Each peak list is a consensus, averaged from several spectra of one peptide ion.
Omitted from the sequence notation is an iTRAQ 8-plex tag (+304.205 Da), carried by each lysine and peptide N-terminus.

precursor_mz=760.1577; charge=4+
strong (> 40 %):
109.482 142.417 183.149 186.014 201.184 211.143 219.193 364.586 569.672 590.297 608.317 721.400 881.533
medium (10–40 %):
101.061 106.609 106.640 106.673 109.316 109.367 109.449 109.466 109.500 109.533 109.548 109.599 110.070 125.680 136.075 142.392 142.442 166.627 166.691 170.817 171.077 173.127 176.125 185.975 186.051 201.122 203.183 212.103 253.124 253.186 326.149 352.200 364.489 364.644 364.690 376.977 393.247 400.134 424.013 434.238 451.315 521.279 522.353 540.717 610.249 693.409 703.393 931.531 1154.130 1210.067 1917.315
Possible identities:
1. ESSIPLVTVFDSDPNNHPYVAK - probable, 90%
Formula: C123[13C]14H213N33[15N]2O42; Monoisotopic mass: 3036.6018 Da; Matched intensity: 26%; Protein match: Protein disulfide isomerase-like 1-2 (PDIL1-2, Q9SRG3); Location: 238-259; Organism: Arabidopsis thaliana; Order taken from the database: E1-S2, P5-L6, V7-H17, P18-V20
Peak labels:
| m/z | ion |
|---|---|
| 451.315 | y1 |
| 522.353 | y2 |
| 881.533 | y5 |
| 521.279 | b2 |
| 608.317 | b3 |
| 721.400 | b4 |
| 931.531 | b6 |
| 590.297 | b3-18 |
| 703.393 | b4-18 |
| 693.409 | a4 |
| 326.149 | int. PNN |
| 110.070 | imm(H) |
| 136.075 | imm(Y) |

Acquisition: Sample species: Arabidopsis thaliana. Method used for fragmentation: HCD.